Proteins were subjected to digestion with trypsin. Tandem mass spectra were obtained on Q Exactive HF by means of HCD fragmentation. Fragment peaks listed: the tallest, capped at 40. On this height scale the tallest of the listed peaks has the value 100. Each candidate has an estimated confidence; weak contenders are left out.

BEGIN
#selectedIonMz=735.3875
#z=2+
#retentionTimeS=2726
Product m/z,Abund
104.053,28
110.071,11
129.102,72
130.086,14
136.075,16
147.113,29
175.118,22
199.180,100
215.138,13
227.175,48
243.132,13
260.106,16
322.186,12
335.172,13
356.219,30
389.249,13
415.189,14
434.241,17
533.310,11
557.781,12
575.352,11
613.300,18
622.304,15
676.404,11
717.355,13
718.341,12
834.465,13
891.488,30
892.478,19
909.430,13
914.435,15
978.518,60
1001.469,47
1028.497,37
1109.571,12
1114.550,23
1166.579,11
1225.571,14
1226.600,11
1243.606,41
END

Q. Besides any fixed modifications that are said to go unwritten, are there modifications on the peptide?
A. No, none to report.

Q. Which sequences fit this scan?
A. IIELSDEHVVGMK (confident, 99%)

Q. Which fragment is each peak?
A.
ion	m/z
y(1) +K	147.113
y(3) +GM	335.172
y(4) +V	434.241
y(5) +V	533.310
y(8) +DEH	914.435
y(9) +S	1001.469
y(10) +L	1114.550
y(10)²⁺	557.781
y(11) +E	1243.606
y(11)²⁺	622.304
b(2) +II	227.175
b(3) +E	356.219
y(1)-H2O	129.102
y(1)-NH3	130.086
y(11)-H2O	1225.571
y(11)-H2O²⁺	613.300
a(2)	199.180
IE-CO internal	215.138
IE internal	243.132
imm M	104.053
imm H	110.071

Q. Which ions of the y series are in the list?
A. y1, y3, y4, y5, y8, y9, y10 and y11.

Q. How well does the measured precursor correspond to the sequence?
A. A theoretical m/z of 735.3871 puts the error at +0.6 ppm.

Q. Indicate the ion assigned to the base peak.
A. The signal at m/z 199.180 corresponds to a(2), namely the first 2 residues (II), charge 1+, minus CO.

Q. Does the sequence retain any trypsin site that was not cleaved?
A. Zero.